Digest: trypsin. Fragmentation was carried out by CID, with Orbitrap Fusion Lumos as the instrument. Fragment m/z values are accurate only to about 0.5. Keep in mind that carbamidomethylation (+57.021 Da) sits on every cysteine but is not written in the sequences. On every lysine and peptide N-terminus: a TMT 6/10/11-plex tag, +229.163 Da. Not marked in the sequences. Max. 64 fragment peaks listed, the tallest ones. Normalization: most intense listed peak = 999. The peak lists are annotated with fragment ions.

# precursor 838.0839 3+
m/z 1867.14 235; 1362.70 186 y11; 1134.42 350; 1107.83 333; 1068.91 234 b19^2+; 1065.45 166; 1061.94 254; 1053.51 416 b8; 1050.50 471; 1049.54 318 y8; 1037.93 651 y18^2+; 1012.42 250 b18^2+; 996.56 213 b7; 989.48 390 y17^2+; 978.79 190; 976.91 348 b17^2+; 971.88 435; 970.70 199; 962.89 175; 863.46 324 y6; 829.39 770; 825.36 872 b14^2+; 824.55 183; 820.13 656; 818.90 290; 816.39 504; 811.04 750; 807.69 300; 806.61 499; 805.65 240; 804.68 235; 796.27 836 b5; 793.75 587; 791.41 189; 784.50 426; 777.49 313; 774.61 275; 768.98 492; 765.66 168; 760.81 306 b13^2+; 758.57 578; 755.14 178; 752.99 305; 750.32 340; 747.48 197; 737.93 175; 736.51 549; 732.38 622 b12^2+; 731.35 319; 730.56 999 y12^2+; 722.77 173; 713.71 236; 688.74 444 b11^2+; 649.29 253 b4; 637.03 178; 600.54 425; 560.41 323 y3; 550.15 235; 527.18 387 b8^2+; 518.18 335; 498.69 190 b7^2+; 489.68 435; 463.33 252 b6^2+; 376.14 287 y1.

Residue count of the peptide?
20 residues.

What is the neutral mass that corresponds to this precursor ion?
The calculation (m/z − 1.00728) × 3 returns 2511.230 Da.

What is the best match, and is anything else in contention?
AHPNM[Oxidation]EAGPPESGESTDALK
Est. probability: 99%

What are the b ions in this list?
b4, b5, b6, b7, b8, b11, b12, b13, b14, b17, b18 and b19.

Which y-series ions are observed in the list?
y1, y3, y6, y8, y11, y12, y17 and y18.